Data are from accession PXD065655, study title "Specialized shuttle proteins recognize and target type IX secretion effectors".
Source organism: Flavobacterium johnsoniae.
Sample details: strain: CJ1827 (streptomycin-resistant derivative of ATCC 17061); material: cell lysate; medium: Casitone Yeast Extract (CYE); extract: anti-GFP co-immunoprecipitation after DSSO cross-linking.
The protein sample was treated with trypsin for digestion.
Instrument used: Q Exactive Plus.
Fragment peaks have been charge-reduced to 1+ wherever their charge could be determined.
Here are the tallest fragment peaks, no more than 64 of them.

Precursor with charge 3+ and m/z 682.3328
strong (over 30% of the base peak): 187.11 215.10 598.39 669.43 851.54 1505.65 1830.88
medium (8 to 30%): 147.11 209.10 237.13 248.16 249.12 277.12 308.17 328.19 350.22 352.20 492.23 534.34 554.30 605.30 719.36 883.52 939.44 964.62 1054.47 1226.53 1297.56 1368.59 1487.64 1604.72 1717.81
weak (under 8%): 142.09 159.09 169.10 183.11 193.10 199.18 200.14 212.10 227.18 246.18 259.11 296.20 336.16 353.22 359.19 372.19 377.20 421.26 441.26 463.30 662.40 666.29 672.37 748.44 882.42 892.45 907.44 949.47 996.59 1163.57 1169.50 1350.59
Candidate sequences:
- DVLIVHAAGN[+0.9840]DGYNIDETK (0.99)
Formula: C88H137N23O33 | Error: +0.8 ppm | Matched intensity: 60% | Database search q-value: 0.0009 | Order not fixed by the main ion series: D1-V2, N14-I15
Marked peaks: y1 = 147.11, y2 = 248.16, y3 = 377.20, y4 = 492.23, y6 = 719.36, y7 = 882.42, y8 = 939.44, y9 = 1054.47, y10 = 1169.50, y11 = 1226.53, y12 = 1297.56, y13 = 1368.59, y14 = 1505.65, y15 = 1604.72, y16 = 1717.81, y17 = 1830.88, b2 = 215.10, b3 = 328.19, b7 = 748.44, b12 = 1163.57, y3-H2O = 359.19, y13-H2O = 1350.59, y14-H2O = 1487.64, y17-NH3(2+) = 907.44, a2 = 187.11, internal LI-CO = 199.18, internal HA = 209.10, internal LI = 227.18, internal VH = 237.13, internal VHA = 308.17, internal IVH = 350.22, internal IVHA = 421.26, internal LIVH = 463.30